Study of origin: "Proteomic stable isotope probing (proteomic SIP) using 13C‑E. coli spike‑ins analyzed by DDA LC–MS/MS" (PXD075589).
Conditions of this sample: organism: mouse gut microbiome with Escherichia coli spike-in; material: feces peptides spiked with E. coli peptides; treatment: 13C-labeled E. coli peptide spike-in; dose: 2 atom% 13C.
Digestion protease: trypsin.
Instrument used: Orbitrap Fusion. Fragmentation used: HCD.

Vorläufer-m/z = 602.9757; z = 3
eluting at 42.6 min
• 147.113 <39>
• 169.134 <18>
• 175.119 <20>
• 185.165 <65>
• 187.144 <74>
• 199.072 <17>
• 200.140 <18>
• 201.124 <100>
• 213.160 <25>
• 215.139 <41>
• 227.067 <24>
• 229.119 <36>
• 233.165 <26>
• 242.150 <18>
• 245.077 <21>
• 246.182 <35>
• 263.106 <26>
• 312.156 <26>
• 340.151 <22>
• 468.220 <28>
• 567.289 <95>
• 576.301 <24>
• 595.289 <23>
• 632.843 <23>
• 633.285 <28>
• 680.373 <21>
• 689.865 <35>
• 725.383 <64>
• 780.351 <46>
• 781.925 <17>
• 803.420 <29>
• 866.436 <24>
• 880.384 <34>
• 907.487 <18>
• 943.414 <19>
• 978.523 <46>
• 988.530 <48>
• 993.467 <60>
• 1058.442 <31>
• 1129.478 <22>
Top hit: EDIANLGYKDDVVEVK
Probability: 99%
PTMs: none; Error: +0.3 ppm; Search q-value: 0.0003
Peak annotations: 147.113: y1 | 227.067: b2-H2O | 245.077: b2 | 246.182: y2 | 340.151: b3-H2O | 576.301: y10 2+ | 632.843: y11 2+ | 689.865: y12 2+ | 725.383: y13 2+ | 781.925: y14 2+ | 803.420: y7